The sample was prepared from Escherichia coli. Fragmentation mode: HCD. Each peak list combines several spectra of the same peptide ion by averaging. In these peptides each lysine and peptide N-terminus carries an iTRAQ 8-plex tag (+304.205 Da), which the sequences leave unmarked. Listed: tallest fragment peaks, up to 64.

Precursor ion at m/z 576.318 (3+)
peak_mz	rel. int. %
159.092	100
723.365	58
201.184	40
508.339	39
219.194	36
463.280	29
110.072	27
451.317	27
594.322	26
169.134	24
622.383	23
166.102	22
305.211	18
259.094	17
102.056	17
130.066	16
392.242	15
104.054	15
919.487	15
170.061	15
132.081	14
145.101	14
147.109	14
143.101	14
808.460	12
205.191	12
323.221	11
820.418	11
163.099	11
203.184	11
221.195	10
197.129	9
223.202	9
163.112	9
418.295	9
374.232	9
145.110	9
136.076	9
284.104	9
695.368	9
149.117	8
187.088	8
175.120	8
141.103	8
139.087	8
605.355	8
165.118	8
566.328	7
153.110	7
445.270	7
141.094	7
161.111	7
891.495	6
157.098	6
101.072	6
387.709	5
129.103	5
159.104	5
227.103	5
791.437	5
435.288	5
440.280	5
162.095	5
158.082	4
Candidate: SAMEPVWNGK
Match confidence: 0.99
Close rivals: -
Modified residues: only the fixed ones
Monoisotopic mass: 1725.9333 Da
Bond coverage: 9 of 9
Source protein: Dihydrolipoyllysine-residue acetyltransferase component of pyruvate dehydrogenase complex (aceF, P06959)
Stretches of unproven order: none
Interpreted peaks: 102.056 -> E immonium; 104.054 -> M immonium; 159.092 -> W immonium; 169.134 -> internal PV-CO; 197.129 -> internal PV; 227.103 -> internal EP; 305.211 -> cleaved tag; 392.242 -> b1; 435.288 -> a2; 445.270 -> b2-H2O; 451.317 -> y1; 463.280 -> b2; 508.339 -> y2; 566.328 -> a3; 594.322 -> b3; 605.355 -> y3-NH3; 622.383 -> y3; 695.368 -> a4; 723.365 -> b4; 791.437 -> y4-NH3; 808.460 -> y4; 820.418 -> b5; 891.495 -> a6; 919.487 -> b6